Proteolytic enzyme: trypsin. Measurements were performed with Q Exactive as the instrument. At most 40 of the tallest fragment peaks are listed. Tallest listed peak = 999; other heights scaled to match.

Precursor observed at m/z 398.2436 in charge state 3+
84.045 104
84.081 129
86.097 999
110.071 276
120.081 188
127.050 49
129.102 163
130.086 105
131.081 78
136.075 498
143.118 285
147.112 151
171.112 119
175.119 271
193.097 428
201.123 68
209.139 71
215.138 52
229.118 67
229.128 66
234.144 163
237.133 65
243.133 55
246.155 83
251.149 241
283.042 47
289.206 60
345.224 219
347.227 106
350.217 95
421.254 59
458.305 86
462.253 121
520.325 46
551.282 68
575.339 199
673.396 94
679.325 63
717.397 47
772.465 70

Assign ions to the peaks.
imm L/I: 86.097
a2: 143.118
imm H: 110.071
y1: 175.119
int(LH): 251.149
y3: 345.224
b2: 171.112
imm Q-NH3: 84.045
int(VLH): 350.217
y6: 673.396
y4: 458.305
y2: 246.155
int(HV-CO): 209.139
y7: 772.465
y2-NH3: 229.128
int(HV): 237.133
b4: 421.254
b7-H2O: 717.397
b5: 520.325

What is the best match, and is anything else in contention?
AVLHVSQIVAR 99%

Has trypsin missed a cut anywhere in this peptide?
No, none.

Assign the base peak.
m/z 86.097 corresponds to imm L/I, i.e. the immonium ion of leucine or isoleucine.

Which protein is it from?
Dicarbonyl/L-xylulose reductase (DCXR, A0A671V8J5), residues 115 to 125.